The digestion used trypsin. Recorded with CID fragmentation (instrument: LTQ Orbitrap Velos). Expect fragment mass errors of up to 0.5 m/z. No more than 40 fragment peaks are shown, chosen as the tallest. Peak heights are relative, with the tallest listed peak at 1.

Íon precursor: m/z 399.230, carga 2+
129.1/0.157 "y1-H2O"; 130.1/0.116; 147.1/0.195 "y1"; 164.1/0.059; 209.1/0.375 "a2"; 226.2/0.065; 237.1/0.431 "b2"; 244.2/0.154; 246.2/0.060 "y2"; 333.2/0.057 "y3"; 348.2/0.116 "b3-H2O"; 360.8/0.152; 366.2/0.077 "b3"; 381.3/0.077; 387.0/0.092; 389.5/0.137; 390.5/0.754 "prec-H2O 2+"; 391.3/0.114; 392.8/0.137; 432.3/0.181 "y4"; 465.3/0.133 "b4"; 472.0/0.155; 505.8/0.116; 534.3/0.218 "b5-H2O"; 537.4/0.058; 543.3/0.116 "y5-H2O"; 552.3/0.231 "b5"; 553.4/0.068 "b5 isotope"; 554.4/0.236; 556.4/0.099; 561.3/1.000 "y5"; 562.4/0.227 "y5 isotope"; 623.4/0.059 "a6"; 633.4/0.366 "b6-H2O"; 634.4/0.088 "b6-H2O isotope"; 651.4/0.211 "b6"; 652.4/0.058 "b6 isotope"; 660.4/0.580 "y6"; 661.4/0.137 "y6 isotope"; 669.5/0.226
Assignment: HVEVSVK (high)
Modified residues: none
Calculated monoisotopic mass: 796.4443 Da
Intensity explained: 75%
Cleavages seen: 6 of 6
Order not fixed by the main ion series: none